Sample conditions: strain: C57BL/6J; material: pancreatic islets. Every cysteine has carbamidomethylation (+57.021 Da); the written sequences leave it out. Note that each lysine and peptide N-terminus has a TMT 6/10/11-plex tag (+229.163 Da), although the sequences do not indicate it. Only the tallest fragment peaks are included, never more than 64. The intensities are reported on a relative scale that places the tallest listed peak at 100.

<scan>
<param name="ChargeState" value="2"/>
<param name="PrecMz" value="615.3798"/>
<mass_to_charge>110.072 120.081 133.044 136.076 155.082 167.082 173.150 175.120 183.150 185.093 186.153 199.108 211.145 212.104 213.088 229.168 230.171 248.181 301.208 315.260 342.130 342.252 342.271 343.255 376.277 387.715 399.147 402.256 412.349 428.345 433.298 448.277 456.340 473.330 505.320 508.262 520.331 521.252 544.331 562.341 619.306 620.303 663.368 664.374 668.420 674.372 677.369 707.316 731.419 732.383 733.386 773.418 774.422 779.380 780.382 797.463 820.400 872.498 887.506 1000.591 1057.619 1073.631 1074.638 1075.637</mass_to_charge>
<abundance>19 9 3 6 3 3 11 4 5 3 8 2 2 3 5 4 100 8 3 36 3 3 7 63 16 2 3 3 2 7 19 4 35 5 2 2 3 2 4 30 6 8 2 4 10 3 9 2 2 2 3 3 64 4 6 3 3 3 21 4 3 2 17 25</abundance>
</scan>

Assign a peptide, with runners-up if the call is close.
ILPN(+0.98)GEK
How sure: 0.99

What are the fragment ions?
int. LP-CO at 183.150, int. PN(+0.98)-CO at 185.093, int. LP at 211.145, int. PN(+0.98) at 213.088, whole tag at 230.171, a1 at 315.260, b1 at 343.255, y1 at 376.277, y5^2 at 387.715, int. PN(+0.98)GE at 399.147, a2 at 428.345, b2 at 456.340, y2 at 505.320, y3-H2O at 544.331, y3 at 562.341, b4 at 668.420, y4 at 677.369, y5 at 774.422, y6 at 887.506